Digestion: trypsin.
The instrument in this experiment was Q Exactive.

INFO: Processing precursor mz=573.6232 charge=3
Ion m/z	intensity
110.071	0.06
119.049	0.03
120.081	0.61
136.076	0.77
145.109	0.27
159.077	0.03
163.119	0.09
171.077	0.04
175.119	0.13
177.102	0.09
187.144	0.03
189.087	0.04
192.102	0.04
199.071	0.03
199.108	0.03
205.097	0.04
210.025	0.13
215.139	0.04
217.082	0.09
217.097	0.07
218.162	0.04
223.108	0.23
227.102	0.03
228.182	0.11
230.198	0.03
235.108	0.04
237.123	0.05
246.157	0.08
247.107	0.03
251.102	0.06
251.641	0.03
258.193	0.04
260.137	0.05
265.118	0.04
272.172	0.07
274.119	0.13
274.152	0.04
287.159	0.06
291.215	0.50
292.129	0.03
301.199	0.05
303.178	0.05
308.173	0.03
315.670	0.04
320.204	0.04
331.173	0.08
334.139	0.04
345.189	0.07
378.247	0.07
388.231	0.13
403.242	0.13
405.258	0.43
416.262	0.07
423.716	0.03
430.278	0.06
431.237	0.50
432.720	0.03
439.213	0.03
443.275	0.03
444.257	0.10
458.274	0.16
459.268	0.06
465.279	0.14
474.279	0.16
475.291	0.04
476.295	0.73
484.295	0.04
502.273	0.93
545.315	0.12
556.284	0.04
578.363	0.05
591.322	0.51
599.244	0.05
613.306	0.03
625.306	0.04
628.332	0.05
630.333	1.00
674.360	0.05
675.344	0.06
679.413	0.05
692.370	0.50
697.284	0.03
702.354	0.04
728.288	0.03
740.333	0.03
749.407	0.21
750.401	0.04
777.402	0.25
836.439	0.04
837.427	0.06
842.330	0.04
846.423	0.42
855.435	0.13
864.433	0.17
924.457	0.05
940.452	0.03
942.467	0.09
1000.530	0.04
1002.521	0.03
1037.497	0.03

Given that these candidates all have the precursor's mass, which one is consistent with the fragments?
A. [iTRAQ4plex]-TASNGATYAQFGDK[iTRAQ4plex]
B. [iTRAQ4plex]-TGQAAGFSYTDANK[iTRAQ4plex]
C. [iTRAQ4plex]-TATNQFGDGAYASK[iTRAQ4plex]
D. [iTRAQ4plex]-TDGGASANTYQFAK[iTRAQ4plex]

B, sequence [iTRAQ4plex]-TGQAAGFSYTDANK[iTRAQ4plex]. The counts of b and y ions that match are 2 for A, 14 for B, 5 for C and 2 for D.

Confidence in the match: 99%
Ions assigned:
ion	m/z
imm F	120.081
imm Y	136.076
whole tag	145.109
int(GF-CO)	177.102
int(TD-CO)	189.087
int(TD-H2O)	199.071
int(GF)	205.097
int(TD)	217.082
int(FS-H2O)	217.097
a1	218.162
int(SY-CO)	223.108
int(FS)	235.108
int(YT-CO)	237.123
b1	246.157
int(YT-H2O)	247.107
int(SY)	251.102
int(YT)	265.118
int(GFS-H2O)	274.119
y4-H2O²⁺	287.159
y1	291.215
int(GFS)	292.129
b2	303.178
y2-NH3	388.231
a3	403.242
y2	405.258
b3	431.237
y3-NH3	459.268
a4	474.279
y3	476.295
b4	502.273
b5-NH3	556.284
y4	591.322
b6-NH3	613.306
b6	630.333
y5-H2O	674.360
y5-NH3	675.344
y5	692.370
a7	749.407
b7	777.402
a8	836.439
y6-H2O	837.427
b8-H2O	846.423
y6	855.435
b8	864.433
y7-H2O	924.457
y7	942.467